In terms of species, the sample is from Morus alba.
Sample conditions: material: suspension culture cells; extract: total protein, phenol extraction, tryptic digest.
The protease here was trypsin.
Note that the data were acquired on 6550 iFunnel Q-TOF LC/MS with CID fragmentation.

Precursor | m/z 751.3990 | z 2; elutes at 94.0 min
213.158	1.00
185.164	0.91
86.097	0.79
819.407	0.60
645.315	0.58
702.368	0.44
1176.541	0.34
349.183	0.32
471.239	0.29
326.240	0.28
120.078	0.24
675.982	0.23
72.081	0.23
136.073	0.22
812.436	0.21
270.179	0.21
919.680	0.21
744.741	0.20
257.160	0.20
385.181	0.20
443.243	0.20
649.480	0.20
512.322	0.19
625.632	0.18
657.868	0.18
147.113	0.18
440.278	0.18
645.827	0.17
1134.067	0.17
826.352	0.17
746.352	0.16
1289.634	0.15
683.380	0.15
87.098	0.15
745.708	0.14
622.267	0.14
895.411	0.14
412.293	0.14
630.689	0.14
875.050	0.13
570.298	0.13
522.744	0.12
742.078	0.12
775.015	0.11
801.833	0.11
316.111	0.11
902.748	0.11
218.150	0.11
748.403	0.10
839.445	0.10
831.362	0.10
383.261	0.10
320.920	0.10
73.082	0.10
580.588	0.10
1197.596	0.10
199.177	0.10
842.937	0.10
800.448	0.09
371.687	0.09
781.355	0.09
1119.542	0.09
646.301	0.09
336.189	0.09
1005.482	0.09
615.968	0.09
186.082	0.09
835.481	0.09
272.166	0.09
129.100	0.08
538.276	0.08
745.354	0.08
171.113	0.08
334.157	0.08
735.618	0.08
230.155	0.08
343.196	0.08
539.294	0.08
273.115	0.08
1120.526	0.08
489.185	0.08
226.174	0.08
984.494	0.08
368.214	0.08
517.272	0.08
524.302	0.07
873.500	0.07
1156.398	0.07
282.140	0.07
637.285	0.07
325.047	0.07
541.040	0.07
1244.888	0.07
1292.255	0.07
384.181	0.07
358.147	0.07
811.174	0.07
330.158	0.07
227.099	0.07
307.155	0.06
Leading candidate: VLLGGGWPEMIMAK 0.99
Formula: C69H112N16O17S2
Theoretical neutral mass: 1500.7833 Da
Intensity explained: 39%
Backbone bonds with an ion: 9 of 13
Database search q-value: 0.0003
Neutral mass: 1500.783 Da
Order not fixed by the main ion series: V1-L2, P8-I11
Ion assignments: 72.081 = Imm-V, 86.097 = Imm-L/I, 129.100 = y1-H2O, 147.113 = y1, 185.164 = a2, 213.158 = b2, 218.150 = y2, 326.240 = b3, 349.183 = y3, 358.147 = int. GGGW, 383.261 = b4, 440.278 = b5, 522.744 = y9-H2O(2+), 645.315 = y12(2+), 683.380 = b7, 819.407 = y7, 1005.482 = y8, 1119.542 = y10, 1176.541 = y11, 1289.634 = y12